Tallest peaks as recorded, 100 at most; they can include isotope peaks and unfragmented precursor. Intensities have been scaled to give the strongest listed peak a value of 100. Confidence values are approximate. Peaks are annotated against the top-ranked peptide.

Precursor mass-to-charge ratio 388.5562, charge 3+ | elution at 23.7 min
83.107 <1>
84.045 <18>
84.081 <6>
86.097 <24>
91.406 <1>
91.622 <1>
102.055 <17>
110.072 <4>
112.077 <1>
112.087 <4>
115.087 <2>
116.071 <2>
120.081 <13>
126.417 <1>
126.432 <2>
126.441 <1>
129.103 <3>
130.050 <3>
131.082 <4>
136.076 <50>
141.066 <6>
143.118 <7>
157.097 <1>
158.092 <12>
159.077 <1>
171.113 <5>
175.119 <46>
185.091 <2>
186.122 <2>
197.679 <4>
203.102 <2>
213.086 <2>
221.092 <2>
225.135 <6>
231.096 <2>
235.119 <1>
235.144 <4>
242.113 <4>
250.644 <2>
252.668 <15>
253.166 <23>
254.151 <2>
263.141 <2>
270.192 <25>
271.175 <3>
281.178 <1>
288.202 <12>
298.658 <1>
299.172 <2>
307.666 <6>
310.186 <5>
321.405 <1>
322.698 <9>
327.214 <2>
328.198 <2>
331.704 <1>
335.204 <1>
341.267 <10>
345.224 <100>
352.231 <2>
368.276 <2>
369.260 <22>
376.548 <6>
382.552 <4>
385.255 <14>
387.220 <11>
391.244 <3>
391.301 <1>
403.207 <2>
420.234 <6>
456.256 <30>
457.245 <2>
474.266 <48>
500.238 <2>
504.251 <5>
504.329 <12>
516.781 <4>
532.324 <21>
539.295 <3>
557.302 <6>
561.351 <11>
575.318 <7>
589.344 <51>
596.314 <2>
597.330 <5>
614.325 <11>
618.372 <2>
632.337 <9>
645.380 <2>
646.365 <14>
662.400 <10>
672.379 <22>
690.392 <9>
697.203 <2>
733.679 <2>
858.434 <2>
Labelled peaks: y1 at 175.119, y2 at 288.202, y3 at 345.224, y4 at 474.266, y5 at 575.318, y6 at 632.337, b2 at 270.192, b3 at 369.260, b4 at 532.324, b5 at 589.344, b6 at 690.392, y1-NH3 at 158.092, y2-NH3 at 271.175, y3-H2O at 327.214, y3-NH3 at 328.198, y4-H2O at 456.256, y5-H2O at 557.302, y6-H2O at 614.325, y6-H2O 2+ at 307.666, y9-H2O 2+ at 516.781, b2-NH3 at 253.166, b3-NH3 at 352.231, b6-H2O at 672.379, a3 at 341.267, a4 at 504.329, a5 at 561.351, a6 at 662.400, precursor-H2O 3+ at 382.552, int(GT-CO) at 131.082, int(GT-H2O) at 141.066, int(GL-CO) at 143.118, int(GT) at 159.077, int(GL) at 171.113, int(TE-CO) at 203.102, int(TE-H2O) at 213.086, int(YG) at 221.092, int(TE) at 231.096, immonium E-H2O at 84.045, immonium L/I at 86.097, immonium E at 102.055, immonium R-NH3 at 112.087, immonium Y at 136.076
Assignment: LRVYGTEGLR
Confidence in the match: 0.99
Not ruled out: none in contention
Modifications: none; Calculated mass: 1162.6459 Da; Mass error: +0.8 ppm; Cleavages seen: 8 of 9; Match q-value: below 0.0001; Precursor neutral mass: 1162.647 Da

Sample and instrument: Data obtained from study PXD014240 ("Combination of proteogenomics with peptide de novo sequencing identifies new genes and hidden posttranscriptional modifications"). The analysed material came from Sordaria macrospora. Sample conditions: strain: R19027 (wild type); genotype: wild type; genome: PRJNA391581; material: mycelium; time: 7 days; medium: BMM liquid medium; method: trypsin digestion, pH 8. Peptides were produced with trypsin as the protease.